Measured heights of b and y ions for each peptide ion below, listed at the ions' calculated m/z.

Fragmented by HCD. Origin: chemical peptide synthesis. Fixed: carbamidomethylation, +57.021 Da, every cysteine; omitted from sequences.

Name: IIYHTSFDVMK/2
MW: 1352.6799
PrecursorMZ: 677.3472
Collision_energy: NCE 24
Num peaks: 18
147.113 11 y1
227.175 23 b2
278.153 11 y2
377.222 12 y3
390.239 5 b3
482.731 29 y8(2+)
527.298 9 b4
564.263 100 y9(2+)
620.805 20 y10(2+)
628.345 8 b5
639.317 2 y5
726.349 14 y6
827.397 34 y7
964.456 28 y8
977.473 15 b8
1076.541 17 b9
1127.519 43 y9
1207.582 8 b10

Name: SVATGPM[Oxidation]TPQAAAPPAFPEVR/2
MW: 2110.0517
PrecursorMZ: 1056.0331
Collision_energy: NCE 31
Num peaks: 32
175.119 6 y1
187.108 4 b2
258.145 4 b3
274.187 11 y2
359.193 1 b4
403.230 1 y3
416.214 1 b5
500.283 32 y4
647.351 8 y5
660.302 1 b7
675.862 3 y13(2+)
718.388 3 y6
761.350 3 b8
815.441 10 y7
848.430 5 y16(2+)
858.403 1 b9
876.941 2 y17(2+)
912.494 100 y8
927.464 1 y18(2+)
983.531 24 y9
1012.517 1 y20(2+)
1054.568 19 y10
1057.498 1 b11
1125.605 11 y11
1128.535 1 b12
1199.573 3 b13
1253.664 3 y12
1350.716 65 y13
1451.764 8 y14
1598.800 1 y15
1695.852 2 y16
1752.874 1 y17

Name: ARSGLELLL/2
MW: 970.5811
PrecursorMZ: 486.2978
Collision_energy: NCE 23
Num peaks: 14
132.102 15 y1
228.146 1 b2
245.186 17 y2
307.666 2 b6(2+)
358.270 1 y3
364.208 29 b7(2+)
372.199 1 b4
420.751 23 b8(2+)
485.283 2 b5
487.313 1 y4
614.326 21 b6
727.410 100 b7
744.450 1 y7
840.494 36 b8